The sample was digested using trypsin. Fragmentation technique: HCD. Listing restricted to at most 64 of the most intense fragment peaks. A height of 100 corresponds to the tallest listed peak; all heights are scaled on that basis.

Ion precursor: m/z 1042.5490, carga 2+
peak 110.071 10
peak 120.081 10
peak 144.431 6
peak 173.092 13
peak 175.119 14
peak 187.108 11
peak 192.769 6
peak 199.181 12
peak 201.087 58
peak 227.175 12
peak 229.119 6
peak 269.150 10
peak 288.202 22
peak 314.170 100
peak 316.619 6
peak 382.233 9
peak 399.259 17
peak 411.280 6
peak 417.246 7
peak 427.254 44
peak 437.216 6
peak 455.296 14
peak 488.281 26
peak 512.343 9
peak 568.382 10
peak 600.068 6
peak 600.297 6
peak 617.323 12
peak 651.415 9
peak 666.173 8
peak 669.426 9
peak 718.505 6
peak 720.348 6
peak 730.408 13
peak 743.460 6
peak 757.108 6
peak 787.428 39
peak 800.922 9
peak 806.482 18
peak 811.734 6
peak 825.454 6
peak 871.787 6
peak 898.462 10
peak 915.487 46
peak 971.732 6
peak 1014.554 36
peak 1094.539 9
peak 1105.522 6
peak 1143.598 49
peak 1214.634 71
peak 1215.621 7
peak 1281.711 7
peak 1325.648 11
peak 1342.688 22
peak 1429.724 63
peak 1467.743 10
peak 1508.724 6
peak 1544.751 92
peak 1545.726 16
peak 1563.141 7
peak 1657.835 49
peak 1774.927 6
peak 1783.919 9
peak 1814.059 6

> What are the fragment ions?
175.119 (y1); 288.202 (y2); 417.246 (y3); 488.281 (y4); 617.323 (y5); 730.408 (y6); 787.428 (y7); 915.487 (y8); 1014.554 (y9); 1143.598 (y10); 1214.634 (y11); 1342.688 (y12); 1429.724 (y13); 1544.751 (y14); 1657.835 (y15); 201.087 (b2); 314.170 (b3); 427.254 (b4); 600.297 (y5-NH3); 898.462 (y8-NH3); 173.092 (a2); 399.259 (a4); 199.181 (int(LL-CO)); 227.175 (int(LL)); 229.119 (int(LD))

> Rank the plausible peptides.
AELLLDSQAEVQGLEAEIR
Match confidence: firm, 99%
Alternatives: nothing close

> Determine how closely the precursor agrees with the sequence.
Theory gives m/z 1042.5471; the error is then +1.8 ppm.

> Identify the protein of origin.
Coiled-coil domain-containing protein 88B (CCDC88B, A6NC98), residues 278 to 296.